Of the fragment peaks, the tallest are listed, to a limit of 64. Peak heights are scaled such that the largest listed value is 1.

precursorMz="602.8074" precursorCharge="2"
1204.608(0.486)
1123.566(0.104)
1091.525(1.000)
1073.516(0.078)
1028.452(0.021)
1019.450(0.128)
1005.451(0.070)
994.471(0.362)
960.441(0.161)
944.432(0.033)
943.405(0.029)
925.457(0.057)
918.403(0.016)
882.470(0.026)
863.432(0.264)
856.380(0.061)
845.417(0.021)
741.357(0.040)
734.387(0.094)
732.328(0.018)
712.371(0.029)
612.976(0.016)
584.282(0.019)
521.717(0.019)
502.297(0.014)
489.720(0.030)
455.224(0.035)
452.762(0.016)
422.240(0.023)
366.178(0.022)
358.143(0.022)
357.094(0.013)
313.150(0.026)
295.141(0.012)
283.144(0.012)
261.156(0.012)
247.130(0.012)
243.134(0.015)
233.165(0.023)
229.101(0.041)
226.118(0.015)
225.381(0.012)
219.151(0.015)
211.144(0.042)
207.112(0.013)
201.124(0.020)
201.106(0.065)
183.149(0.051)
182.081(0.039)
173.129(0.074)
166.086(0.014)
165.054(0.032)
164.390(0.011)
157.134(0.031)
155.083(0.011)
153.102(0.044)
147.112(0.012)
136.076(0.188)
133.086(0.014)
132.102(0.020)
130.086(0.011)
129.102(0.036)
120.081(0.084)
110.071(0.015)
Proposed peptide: IPMEMTRVDL (99%)
Modified residues: none
Elemental formula: C51H89N13O16S2
Error: +0.9 ppm
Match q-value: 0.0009
Protein match: Large ribosomal subunit protein uL23m (MRPL23, Q16540)
Protein positions: 44-53
Observed mass: 1203.600 Da
Stretches of unproven order: M5-T6, R7-V8
Peak identities:
1204.608(0.486) <precursor>
1123.566(0.104) <?>
1091.525(1.000) <y9>
1073.516(0.078) <b9>
1028.452(0.021) <?>
1019.450(0.128) <?>
1005.451(0.070) <?>
994.471(0.362) <y8>
960.441(0.161) <?>
944.432(0.033) <?>
943.405(0.029) <?>
925.457(0.057) <?>
918.403(0.016) <?>
882.470(0.026) <?>
863.432(0.264) <y7>
856.380(0.061) <?>
845.417(0.021) <y7-H2O>
741.357(0.040) <?>
734.387(0.094) <y6>
732.328(0.018) <?>
712.371(0.029) <?>
612.976(0.016) <?>
584.282(0.019) <?>
521.717(0.019) <?>
502.297(0.014) <y4>
489.720(0.030) <?>
455.224(0.035) <?>
452.762(0.016) <?>
422.240(0.023) <?>
366.178(0.022) <?>
358.143(0.022) <int(PME)>
357.094(0.013) <?>
313.150(0.026) <?>
295.141(0.012) <?>
283.144(0.012) <?>
261.156(0.012) <?>
247.130(0.012) <y2>
243.134(0.015) <?>
233.165(0.023) <?>
229.101(0.041) <int(PM)>
226.118(0.015) <?>
225.381(0.012) <?>
219.151(0.015) <?>
211.144(0.042) <b2>
207.112(0.013) <?>
201.124(0.020) <?>
201.106(0.065) <int(PM-CO)>
183.149(0.051) <a2>
182.081(0.039) <?>
173.129(0.074) <?>
166.086(0.014) <?>
165.054(0.032) <?>
164.390(0.011) <?>
157.134(0.031) <?>
155.083(0.011) <?>
153.102(0.044) <?>
147.112(0.012) <?>
136.076(0.188) <?>
133.086(0.014) <?>
132.102(0.020) <y1>
130.086(0.011) <?>
129.102(0.036) <?>
120.081(0.084) <?>
110.071(0.015) <?>

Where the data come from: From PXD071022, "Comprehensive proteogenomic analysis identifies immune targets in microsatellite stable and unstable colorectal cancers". Sample from Homo sapiens. Recorded for this sample: material: primary tumor tissue (colon); clinical group: colorectal adenocarcinoma; extract: HLA class I peptides (W6/32 immunoprecipitation). Protease: none. Measured on Orbitrap Ascend.